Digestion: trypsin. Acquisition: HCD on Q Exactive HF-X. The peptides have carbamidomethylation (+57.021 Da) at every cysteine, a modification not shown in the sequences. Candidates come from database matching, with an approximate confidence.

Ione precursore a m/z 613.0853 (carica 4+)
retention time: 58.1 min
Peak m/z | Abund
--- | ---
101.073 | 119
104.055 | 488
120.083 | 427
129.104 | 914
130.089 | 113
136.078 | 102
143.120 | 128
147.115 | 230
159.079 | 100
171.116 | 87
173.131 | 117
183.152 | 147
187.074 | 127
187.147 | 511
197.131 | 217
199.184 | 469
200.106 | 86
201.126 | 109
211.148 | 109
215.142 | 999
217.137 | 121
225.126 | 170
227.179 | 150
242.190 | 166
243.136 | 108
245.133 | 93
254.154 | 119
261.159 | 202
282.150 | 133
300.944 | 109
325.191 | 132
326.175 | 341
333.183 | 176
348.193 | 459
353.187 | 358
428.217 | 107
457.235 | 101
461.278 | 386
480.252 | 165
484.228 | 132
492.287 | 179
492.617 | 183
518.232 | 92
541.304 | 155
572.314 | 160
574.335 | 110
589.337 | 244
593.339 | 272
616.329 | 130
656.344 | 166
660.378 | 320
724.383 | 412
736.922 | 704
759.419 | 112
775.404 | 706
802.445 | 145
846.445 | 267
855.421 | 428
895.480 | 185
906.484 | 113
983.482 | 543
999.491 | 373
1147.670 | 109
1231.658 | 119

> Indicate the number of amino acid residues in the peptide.
Residue count: 22.

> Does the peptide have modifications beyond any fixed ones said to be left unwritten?
The answer is no.

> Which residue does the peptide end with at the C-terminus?
Lysine (K)

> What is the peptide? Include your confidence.
KLPFGTDFKLPLDMADAQLSNK (99%)

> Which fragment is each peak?
101.073 (imm. Q) | 104.055 (imm. M) | 120.083 (imm. F) | 129.104 (y1-H2O) | 130.089 (y1-NH3) | 147.115 (y1) | 242.190 (b2) | 261.159 (y2) | 326.175 (internal PLD) | 348.193 (y3) | 428.217 (internal DAQL) | 461.278 (y4) | 518.232 (internal PFGTD) | 572.314 (y5-NH3) | 574.335 (b10 2+) | 589.337 (y5) | 660.378 (y6) | 736.922 (b13 2+) | 759.419 (b7) | 775.404 (y7) | 802.445 (b14 2+) | 846.445 (y8) | 895.480 (b16 2+) | 906.484 (b8) | 1147.670 (b10)

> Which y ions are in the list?
y1, y2, y3, y4, y5, y6, y7 and y8.

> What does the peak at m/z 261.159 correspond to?
m/z 261.159 represents y2, namely the last 2 residues (NK), charge 1+.